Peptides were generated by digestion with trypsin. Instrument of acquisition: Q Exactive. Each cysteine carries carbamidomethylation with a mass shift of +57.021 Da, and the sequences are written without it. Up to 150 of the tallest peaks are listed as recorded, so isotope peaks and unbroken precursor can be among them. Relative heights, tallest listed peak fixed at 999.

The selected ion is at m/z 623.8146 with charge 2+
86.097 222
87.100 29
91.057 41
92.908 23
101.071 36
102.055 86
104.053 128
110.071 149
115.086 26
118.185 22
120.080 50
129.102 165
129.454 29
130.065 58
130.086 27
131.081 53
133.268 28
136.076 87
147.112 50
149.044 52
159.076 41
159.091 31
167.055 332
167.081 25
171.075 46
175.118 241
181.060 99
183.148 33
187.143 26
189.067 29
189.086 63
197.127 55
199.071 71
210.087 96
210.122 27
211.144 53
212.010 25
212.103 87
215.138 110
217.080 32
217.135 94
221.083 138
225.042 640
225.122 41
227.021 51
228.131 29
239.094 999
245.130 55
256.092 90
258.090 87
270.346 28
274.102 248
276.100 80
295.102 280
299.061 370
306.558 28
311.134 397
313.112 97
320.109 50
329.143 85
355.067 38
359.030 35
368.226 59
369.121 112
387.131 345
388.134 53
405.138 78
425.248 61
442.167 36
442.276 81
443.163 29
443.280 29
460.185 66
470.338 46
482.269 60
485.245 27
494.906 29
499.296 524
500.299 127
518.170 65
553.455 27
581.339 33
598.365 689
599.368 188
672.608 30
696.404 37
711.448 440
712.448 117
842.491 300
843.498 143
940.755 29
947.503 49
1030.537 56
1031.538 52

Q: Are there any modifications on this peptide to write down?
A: Nope.

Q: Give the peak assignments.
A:
175.12	y1 +R
442.28	y4 +GPL
499.30	y5 +G
598.37	y6 +V
711.45	y7 +I
842.49	y8 +M
217.08	b2 +ES
274.10	b3 +G
405.14	b4 +M
368.23	y3-17
425.25	y4-17
482.27	y5-17
581.34	y6-17
199.07	b2-18
256.09	b3-18
387.13	b4-18
518.17	b5-18
102.06	a1
189.09	a2
212.10	int(GGP)
258.09	int(SGM-18)
276.10	int(SGM)
320.11	int(GMM)
86.10	imm(L/I)
104.05	imm(M)
87.10	imm(L/I) 13C
388.13	b4-18 13C
443.28	y4 13C
500.30	y5 13C
599.37	y6 13C
712.45	y7 13C
843.50	y8 13C

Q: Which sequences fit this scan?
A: ESGMMIVGGPLR 0.99

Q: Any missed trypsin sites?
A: None.

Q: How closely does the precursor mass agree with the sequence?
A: -5.1 ppm, based on a calculated m/z of 623.8178.

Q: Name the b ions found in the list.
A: b2, b3 and b4.